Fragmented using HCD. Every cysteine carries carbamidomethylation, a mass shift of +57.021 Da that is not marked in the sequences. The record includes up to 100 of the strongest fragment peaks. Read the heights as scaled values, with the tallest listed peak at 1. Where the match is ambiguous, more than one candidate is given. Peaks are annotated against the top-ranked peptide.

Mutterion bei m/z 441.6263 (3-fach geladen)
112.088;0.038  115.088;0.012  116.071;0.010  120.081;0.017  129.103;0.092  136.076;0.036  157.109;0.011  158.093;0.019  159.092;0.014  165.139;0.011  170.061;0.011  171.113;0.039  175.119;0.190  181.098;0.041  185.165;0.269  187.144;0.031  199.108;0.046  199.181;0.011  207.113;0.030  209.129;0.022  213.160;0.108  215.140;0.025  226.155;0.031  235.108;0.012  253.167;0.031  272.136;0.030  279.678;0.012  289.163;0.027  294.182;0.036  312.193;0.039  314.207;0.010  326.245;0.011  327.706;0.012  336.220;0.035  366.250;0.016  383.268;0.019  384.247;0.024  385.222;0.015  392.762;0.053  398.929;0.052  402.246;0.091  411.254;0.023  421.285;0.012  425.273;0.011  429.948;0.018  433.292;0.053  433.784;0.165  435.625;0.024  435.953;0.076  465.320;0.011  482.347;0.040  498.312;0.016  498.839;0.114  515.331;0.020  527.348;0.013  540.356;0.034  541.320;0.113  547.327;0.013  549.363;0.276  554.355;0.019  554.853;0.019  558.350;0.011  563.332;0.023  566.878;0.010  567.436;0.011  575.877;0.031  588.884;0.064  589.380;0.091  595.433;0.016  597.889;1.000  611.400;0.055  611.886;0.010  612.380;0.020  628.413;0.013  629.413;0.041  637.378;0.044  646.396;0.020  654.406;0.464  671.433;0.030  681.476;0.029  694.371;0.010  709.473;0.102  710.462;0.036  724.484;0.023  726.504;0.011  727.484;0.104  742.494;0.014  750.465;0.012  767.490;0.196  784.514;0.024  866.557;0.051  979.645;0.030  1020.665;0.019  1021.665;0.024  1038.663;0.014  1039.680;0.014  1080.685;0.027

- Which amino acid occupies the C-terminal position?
  Arginine [R].

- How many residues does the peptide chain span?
  11 amino acid residues.

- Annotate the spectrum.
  [(175.12, "y1"), (289.16, "y2"), (402.25, "y3"), (558.35, "y4"), (279.68, "y4^2"), (671.43, "y5"), (336.22, "y5^2"), (784.51, "y6"), (392.76, "y6^2"), (498.84, "y8^2"), (549.36, "y9^2"), (597.89, "y10^2"), (398.93, "y10^3"), (226.16, "b2"), (383.27, "b7^2"), (157.11, "y1-18"), (158.09, "y1-17"), (272.14, "y2-17"), (385.22, "y3-17"), (541.32, "y4-17"), (654.41, "y5-17"), (327.71, "y5-17^2"), (767.49, "y6-17"), (384.25, "y6-17^2"), (866.56, "y7-17"), (433.78, "y7-17^2"), (979.65, "y8-17"), (1080.69, "y9-17"), (540.36, "y9-18^2"), (588.88, "y10-18^2"), (589.38, "y10-17^2"), (209.13, "b2-17"), (435.63, "p-18^3"), (435.95, "p-17^3"), (171.11, "internal-PT-28"), (181.10, "internal-PT-18"), (185.17, "internal-LV-28"), (187.14, "internal-TL-28"), (199.11, "internal-PT"), (213.16, "internal-LV"), (215.14, "internal-TL"), (294.18, "internal-PTL-18"), (312.19, "internal-PTL"), (314.21, "internal-TLV"), (326.25, "internal-LVI"), (482.35, "internal-VILR"), (112.09, "immonium R-17")]

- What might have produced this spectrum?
  KPTLVILRINR 99%